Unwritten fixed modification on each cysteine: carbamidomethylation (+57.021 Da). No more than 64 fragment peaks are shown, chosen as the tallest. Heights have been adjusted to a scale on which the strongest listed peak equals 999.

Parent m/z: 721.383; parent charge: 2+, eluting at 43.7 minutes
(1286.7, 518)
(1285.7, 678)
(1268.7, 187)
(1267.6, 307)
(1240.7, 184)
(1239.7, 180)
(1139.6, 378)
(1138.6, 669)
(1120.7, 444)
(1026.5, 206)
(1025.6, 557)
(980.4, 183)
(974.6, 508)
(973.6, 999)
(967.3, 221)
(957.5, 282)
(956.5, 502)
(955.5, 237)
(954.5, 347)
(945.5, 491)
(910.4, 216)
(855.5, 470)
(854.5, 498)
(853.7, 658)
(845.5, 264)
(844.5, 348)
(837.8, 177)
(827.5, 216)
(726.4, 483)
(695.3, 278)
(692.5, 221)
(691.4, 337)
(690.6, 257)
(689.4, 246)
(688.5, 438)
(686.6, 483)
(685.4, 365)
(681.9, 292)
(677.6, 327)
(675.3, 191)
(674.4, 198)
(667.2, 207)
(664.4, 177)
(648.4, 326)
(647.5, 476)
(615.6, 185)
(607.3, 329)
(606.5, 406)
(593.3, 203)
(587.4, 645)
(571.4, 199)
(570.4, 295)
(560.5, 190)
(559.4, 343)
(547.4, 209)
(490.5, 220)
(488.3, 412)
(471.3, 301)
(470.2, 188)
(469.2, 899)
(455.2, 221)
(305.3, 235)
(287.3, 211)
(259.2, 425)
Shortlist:
  RFIAVEQEFFR (99%)
Calculated mass: 1440.7514 Da; Share of listed intensity explained: 45%; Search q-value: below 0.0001; Organism: Homo sapiens; Stretches of unproven order: none
Peak assignments: 287.3: b2-NH3, 305.3: y2-NH3, 469.2: y3, 471.3: b4-NH3, 488.3: b4, 570.4: b5-NH3, 587.4: b5, 726.4: y5, 827.5: b7-NH3, 844.5: b7, 954.5: y7, 973.6: b8, 974.6: b8 13C, 1025.6: y8, 1026.5: y8 13C, 1120.7: b9, 1138.6: y9, 1139.6: y9 13C, 1239.7: a10, 1267.6: b10, 1268.7: b10 13C, 1285.7: y10, 1286.7: y10 13C

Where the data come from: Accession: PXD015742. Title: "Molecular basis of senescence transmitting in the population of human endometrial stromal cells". The sample analysed here came from Homo sapiens. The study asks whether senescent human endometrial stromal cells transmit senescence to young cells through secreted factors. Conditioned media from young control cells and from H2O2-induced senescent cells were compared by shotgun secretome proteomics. Sample details: strain: endometrial stromal cells from menstrual blood; material: conditioned medium (secretome); treatment: untreated (young control); medium: serum-free DMEM/F12, 16 h conditioning. Proteolysis: trypsin. Recorded on LTQ Orbitrap Velos. Fragment tolerance: 0.5 m/z.